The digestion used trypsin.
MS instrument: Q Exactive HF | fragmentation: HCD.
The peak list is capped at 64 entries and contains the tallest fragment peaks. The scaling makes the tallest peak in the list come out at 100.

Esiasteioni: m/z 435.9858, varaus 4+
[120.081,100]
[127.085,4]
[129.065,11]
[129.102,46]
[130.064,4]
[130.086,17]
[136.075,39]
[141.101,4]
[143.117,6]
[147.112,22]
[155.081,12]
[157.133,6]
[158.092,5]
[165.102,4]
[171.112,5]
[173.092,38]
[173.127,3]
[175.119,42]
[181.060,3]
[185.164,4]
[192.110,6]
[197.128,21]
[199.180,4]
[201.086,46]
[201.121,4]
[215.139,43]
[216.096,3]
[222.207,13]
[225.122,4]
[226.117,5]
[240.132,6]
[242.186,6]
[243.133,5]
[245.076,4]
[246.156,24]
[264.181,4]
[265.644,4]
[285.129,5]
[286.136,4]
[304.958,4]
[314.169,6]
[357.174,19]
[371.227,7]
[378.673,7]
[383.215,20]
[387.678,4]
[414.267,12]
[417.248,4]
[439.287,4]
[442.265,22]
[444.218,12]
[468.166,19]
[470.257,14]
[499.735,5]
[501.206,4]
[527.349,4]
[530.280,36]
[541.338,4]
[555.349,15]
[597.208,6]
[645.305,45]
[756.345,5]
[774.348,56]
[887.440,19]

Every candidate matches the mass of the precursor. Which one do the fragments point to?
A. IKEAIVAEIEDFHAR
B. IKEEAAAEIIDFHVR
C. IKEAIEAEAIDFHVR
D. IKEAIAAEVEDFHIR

It's A: IKEAIVAEIEDFHAR.

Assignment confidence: almost certain
Assigned peaks:
120.08,imm. F
143.12,internal VA-CO
158.09,y1-NH3
171.11,internal VA
173.09,internal EA-CO
175.12,y1
192.11,y3++
201.09,internal EA
215.14,internal EI-CO
225.12,internal EI-H2O
242.19,b2
243.13,internal EI
245.08,internal ED
246.16,y2
265.64,y4++
314.17,internal EAI
371.23,b3
378.67,y6-H2O++
383.22,y3
387.68,y6++
414.27,a4
442.27,b4
444.22,y7++
499.74,y8-H2O++
530.28,y4
555.35,b5
645.31,y5
756.35,y6-H2O
774.35,y6
887.44,y7